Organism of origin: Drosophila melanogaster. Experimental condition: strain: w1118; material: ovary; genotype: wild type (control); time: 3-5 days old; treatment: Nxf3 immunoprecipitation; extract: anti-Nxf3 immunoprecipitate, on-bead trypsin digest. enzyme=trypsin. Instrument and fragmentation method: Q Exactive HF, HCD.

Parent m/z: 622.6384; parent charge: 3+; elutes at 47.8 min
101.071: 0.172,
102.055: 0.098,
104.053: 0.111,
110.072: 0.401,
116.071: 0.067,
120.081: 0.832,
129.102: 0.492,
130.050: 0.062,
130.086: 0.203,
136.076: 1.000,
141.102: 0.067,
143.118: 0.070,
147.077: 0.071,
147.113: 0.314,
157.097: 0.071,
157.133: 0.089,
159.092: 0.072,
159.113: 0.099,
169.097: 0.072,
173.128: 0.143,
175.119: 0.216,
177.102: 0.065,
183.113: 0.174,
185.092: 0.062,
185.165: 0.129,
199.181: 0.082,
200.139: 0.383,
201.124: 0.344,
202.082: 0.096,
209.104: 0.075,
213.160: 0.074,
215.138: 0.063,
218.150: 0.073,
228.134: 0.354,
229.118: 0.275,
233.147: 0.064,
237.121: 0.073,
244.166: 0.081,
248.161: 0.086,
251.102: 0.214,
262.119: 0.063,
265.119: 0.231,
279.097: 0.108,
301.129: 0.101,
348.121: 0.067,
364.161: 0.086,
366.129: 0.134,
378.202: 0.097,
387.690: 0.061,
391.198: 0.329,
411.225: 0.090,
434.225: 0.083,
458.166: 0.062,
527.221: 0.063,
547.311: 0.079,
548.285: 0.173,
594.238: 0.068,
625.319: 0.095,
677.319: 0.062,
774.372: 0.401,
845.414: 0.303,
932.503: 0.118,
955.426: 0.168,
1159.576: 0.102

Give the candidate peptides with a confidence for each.
IDYSDLSNIAPEHYTK
ID confidence: very high

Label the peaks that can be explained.
imm. Y (136.076), y1-H2O (129.102), imm. H (110.072), y6 (774.372), a2 (201.124), y1 (147.113), y7 (845.414), b2 (229.118), y1-NH3 (130.086), y4 (548.285), DYS internal (366.129), y10 (1159.576), imm. E (102.055), y3 (411.225), y2 (248.161), PEH internal (364.161), b5 (594.238), DYS-H2O internal (348.121), y2-NH3²⁺ (116.071), PEHY internal (527.221), y5 (677.319), y6²⁺ (387.690)

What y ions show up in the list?
y1, y2, y3, y4, y5, y6, y7 and y10.

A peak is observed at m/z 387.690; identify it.
Peak at m/z 387.690, assigned y6²⁺: the last 6 residues (PEHYTK), charge 2+.

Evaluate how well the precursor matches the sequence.
That is an error of +4.9 ppm, since the calculated m/z is 622.6354.